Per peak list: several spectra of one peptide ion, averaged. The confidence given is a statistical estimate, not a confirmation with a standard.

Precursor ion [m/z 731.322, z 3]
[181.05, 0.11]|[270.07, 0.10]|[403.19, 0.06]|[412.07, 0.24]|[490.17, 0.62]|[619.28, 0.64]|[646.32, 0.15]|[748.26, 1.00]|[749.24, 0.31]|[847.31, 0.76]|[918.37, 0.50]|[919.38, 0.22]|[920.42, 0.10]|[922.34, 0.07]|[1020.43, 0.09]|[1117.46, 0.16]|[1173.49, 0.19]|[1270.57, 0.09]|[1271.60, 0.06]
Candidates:
1. QSNVSM[+15.9949]SN[+0.9840]GPGPTAVEEGGNSR: 0.80
2. QSN[+0.9840]VSM[+15.9949]SNGPGPTAVEEGGNSR: 0.05
3. Q[+0.9840]SNVSM[+15.9949]SNGPGPTAVEEGGNSR: 0.05
Ion assignments (top candidate): 412.07 b4-NH3 | 490.17 y5 | 619.28 y6 | 646.32 b6-NH3 | 748.26 y7 | 749.24 y7 iso1 | 847.31 y8 | 918.37 y9 | 919.38 y9 iso1 | 922.34 b9 | 1173.49 y12 or b12 | 1270.57 y13 | 1271.60 y13 iso1

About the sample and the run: Source organism: Zea mays. Fragmentation was done with HCD. Fragment m/z values are accurate only to about 0.5.